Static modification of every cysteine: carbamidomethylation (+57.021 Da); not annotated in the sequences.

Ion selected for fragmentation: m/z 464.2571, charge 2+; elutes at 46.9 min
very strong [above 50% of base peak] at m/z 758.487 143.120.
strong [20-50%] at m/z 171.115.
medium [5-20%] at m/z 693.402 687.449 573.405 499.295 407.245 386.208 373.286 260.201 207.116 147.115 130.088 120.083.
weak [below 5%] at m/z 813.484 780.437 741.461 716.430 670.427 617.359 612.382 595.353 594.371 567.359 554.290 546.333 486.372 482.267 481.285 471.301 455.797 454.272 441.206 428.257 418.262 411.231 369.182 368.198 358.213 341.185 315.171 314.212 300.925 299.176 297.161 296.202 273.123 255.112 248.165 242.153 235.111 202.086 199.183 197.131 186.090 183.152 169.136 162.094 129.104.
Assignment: FSFGAGLTK (prob. 99%)
PTMs: none
Calculated monoisotopic mass: 926.4862 Da
Error: +14.5 ppm
Cleavages seen: 5 of 8
Precursor neutral mass: 926.500 Da
Residues the ladder does not order: G4-L7
Fragment assignments: 120.08 imm(F) | 129.10 y1-H2O | 130.09 y1-NH3 | 147.12 y1 | 207.12 a2 | 235.11 b2 | 248.17 y2 | 471.30 y5-H2O | 546.33 y6 | 693.40 y7 | 780.44 y8

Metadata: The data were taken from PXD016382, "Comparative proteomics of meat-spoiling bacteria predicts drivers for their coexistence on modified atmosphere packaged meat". Sample conditions: material: bacterial cells; medium: meat simulation medium; time: exponential growth phase. Proteins were proteolysed with trypsin. Instrument: Q Exactive HF-X (fragmentation by HCD).